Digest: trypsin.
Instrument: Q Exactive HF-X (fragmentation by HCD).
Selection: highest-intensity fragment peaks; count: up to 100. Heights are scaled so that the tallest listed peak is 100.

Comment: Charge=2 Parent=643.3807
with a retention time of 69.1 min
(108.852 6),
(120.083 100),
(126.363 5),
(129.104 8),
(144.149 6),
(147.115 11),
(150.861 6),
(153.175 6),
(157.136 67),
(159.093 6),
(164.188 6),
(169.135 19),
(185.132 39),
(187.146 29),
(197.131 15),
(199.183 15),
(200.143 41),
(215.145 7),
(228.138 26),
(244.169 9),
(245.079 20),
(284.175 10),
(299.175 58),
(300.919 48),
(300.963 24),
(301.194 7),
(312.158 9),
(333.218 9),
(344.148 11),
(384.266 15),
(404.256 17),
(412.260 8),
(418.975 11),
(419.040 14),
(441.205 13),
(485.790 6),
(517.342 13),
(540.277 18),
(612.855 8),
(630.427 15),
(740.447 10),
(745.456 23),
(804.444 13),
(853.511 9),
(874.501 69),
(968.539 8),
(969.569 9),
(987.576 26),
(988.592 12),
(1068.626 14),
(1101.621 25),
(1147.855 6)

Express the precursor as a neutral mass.
(m/z − 1.00728) × 2 = 1284.747 Da.

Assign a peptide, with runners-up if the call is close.
ALNIEDIIASVK
P(correct): 99%

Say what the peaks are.
129.104 is y1-H2O | 147.115 is y1 | 157.136 is a2 | 185.132 is b2 | 299.175 is b3 | 333.218 is y3 | 384.266 is a4 | 404.256 is y4 | 412.260 is b4 | 517.342 is y5 | 630.427 is y6 | 745.456 is y7 | 874.501 is y8 | 969.569 is y9-H2O | 987.576 is y9 | 1101.621 is y10

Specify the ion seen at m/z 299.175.
At m/z 299.175 the ion is b3, which denotes the first 3 residues (ALN), charge 1+.